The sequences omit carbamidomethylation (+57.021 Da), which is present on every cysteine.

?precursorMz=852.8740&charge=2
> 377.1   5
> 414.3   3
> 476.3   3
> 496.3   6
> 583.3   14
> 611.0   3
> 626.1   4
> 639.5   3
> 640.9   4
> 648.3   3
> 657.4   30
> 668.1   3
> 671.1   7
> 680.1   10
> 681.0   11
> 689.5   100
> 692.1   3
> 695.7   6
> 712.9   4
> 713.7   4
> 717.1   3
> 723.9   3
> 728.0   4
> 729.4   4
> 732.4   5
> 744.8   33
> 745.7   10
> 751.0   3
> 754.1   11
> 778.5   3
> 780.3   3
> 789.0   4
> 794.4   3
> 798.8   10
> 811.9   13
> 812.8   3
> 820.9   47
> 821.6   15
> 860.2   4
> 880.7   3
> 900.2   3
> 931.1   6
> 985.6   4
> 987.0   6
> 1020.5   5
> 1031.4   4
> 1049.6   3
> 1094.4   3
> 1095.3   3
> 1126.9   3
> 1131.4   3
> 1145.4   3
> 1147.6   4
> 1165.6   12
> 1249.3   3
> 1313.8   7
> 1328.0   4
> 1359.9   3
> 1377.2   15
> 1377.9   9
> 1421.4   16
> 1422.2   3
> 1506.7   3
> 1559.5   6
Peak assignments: {"y12++": 689.5, "y13-H2O++": 744.8, "b13": 1421.4, "y12": 1377.2, "y10++": 583.3, "y10": 1165.6, "y13++": 754.1, "y12-H2O++": 680.1, "y4": 496.3, "b10-H2O": 1031.4, "y11++": 640.9, "y7": 860.2, "y10-H2O": 1147.6, "y13": 1506.7, "b10": 1049.6}
ID: VVEPDM(ox)SAGFCPDHK [0.99]
Mods: oxidation on M6; Precursor mass error: +3.0 ppm; Matched intensity: 44%; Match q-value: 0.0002; Protein: Ryanodine receptor 2 (Ryr2, E9Q401); Residues: 2450-2464; Taxon: Mus musculus; Neutral mass: 1703.733 Da; Order not fixed by the main ion series: M6-A8, G9-F10, P12-D13, H14-K15

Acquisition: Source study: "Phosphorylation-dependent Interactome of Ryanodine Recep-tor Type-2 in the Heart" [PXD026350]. The sample was taken from Mus musculus. Sample conditions: material: heart ventricle lysate. The enzyme used for digestion was trypsin. Which instrument and fragmentation? LTQ Orbitrap Discovery and CID. Fragment tolerance: 0.5 m/z.